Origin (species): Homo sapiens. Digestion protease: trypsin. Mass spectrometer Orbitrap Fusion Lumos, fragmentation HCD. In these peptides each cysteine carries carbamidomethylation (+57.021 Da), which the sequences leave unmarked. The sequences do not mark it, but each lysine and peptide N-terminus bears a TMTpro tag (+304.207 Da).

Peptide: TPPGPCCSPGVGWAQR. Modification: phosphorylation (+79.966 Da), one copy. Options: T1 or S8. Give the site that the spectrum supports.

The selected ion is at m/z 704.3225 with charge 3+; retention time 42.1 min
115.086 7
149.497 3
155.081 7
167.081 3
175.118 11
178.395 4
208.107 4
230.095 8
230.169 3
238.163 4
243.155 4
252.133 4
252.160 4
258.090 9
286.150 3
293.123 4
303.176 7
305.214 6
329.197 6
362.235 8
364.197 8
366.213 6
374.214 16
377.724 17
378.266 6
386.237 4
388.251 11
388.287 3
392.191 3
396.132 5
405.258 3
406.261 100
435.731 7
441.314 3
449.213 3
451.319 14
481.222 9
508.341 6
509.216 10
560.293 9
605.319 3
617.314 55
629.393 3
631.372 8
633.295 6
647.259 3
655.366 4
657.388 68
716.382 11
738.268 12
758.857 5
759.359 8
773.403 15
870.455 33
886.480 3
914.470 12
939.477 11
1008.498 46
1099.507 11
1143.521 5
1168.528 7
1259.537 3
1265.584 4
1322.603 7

Modification site S8, peptide TPPGPCCS[Phospho]PGVGWAQR. S8, not T1, is consistent with b_1 at 406.261, b_4 at 657.388 and b_6 at 914.470.

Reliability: 0.99
Explained peaks: 155.081: internal-PG, 175.118: y_1, 230.095: internal-PC-CO, 252.133: internal-PPG, 258.090: internal-PC, 286.150: y_2-NH3, 303.176: y_2, 305.214: cleaved tag, 374.214: y_3, 378.266: a_1, 406.261: b_1, 435.731: y_8^2+, 509.216: internal-PPGPC, 560.293: y_4, 617.314: y_5, 629.393: a_4, 657.388: b_4, 716.382: y_6, 773.403: y_7, 870.455: y_8, 886.480: a_6, 914.470: b_6, 939.477: y_9-H3PO4, 1099.507: y_10-H3PO4, 1143.521: b_8-H3PO4, 1259.537: y_11-H3PO4